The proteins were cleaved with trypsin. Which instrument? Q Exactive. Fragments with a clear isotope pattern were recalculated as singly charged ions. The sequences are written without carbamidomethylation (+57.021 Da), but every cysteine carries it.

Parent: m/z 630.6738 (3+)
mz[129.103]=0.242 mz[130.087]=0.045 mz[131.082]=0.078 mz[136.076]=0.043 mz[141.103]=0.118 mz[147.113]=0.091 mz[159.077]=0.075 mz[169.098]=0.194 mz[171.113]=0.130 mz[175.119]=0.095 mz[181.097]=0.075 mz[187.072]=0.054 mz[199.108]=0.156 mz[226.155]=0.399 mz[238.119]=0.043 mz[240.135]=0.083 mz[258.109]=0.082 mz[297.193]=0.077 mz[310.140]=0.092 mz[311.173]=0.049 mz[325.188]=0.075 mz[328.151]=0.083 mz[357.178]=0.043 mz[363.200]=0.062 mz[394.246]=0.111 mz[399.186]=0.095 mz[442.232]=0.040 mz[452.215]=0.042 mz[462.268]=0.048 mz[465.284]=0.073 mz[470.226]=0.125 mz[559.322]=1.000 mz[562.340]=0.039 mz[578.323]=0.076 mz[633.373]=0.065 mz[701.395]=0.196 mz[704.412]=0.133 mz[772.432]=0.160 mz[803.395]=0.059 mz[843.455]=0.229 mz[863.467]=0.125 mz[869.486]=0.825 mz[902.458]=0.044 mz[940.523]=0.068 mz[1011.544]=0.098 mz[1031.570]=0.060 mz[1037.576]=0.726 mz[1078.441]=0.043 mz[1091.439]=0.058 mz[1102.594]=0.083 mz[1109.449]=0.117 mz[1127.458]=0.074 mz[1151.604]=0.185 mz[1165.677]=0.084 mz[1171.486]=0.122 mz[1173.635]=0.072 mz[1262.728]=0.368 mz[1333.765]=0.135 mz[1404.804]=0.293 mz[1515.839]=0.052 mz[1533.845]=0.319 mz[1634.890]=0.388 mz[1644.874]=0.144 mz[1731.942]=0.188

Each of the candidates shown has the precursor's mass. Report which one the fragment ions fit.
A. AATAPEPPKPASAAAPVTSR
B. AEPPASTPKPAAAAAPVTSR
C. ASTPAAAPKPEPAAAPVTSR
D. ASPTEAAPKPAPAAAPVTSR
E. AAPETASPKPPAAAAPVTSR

Candidate D. Matches among the b and y ions: 9 for A, 8 for B, 11 for C, 18 for D and 13 for E.

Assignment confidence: high
Labelled peaks: [(131.082, "a2"), (141.103, "int. AP-CO"), (159.077, "b2"), (169.098, "int. AP"), (171.113, "int. PT-CO"), (175.119, "y1"), (181.097, "int. PT-H2O"), (199.108, "int. PT"), (226.155, "int. PK"), (238.119, "b3-H2O"), (240.135, "int. AAP"), (297.193, "int. APK"), (310.140, "int. PTE-H2O"), (311.173, "int. APAA"), (328.151, "int. PTE"), (357.178, "b4"), (363.200, "y3"), (394.246, "int. APKP"), (399.186, "int. PTEA"), (462.268, "y4"), (470.226, "int. PTEAA"), (559.322, "y5"), (562.340, "int. PKPAPA"), (701.395, "y7"), (772.432, "y8"), (869.486, "y9"), (940.523, "y10"), (1037.576, "y11"), (1165.677, "y12"), (1262.728, "y13"), (1333.765, "y14"), (1404.804, "y15"), (1515.839, "y16-H2O"), (1533.845, "y16"), (1634.890, "y17"), (1731.942, "y18")]